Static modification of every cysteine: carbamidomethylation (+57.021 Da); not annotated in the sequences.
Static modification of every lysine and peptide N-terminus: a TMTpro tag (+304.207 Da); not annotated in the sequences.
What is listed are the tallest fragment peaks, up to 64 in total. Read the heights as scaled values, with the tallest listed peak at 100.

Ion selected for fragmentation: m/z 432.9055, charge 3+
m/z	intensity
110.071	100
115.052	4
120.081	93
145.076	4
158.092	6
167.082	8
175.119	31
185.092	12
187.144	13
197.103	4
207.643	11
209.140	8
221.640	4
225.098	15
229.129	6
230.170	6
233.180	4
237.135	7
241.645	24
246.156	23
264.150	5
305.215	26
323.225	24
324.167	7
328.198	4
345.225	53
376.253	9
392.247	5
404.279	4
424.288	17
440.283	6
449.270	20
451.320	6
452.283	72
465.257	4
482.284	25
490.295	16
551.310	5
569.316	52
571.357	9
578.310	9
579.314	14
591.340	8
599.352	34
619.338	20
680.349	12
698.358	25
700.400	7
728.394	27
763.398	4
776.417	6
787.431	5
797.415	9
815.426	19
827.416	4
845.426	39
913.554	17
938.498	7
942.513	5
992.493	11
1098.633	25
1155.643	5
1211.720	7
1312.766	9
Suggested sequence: FFESHVAR, confident
Modifications: only the fixed ones
Elemental formula: C54[13C]7H90N14[15N]2O15
Precursor mass error: -0.0 ppm
Matched intensity: 72%
Backbone bonds with an ion: 7 of 7
Protein match: Stromal cell-derived factor 1 (Cxcl12, Q80YV8)
Position in protein: 34-41
Organism: Rattus norvegicus
Observed mass: 1295.695 Da
Stretches of unproven order: none
Peak identities: 110.07 (H immonium), 120.08 (F immonium), 158.09 (y1-NH3), 175.12 (y1), 197.10 (internal SH-CO), 209.14 (internal HV-CO), 225.10 (internal SH), 229.13 (y2-NH3), 237.14 (internal HV), 241.65 (y4 2+), 246.16 (y2), 305.22 (tag ion), 324.17 (internal SHV), 328.20 (y3-NH3), 345.23 (y3), 424.29 (a1), 452.28 (b1), 465.26 (y4-NH3), 482.28 (y4), 551.31 (y5-H2O), 569.32 (y5), 571.36 (a2), 599.35 (b2), 680.35 (y6-H2O), 698.36 (y6), 700.40 (a3), 728.39 (b3), 787.43 (a4), 797.42 (b4-H2O), 815.43 (b4), 827.42 (y7-H2O), 845.43 (y7)

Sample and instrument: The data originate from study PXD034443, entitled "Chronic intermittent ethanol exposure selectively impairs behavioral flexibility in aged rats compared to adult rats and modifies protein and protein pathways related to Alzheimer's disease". The sample was prepared from Rattus norvegicus. The sample: material: hippocampus; time: aged (70 weeks old at start); tmt mix: ethanol gavage and water gavage rats; fraction: 8. Digestion enzyme: trypsin. The peptides were measured on Q Exactive HF.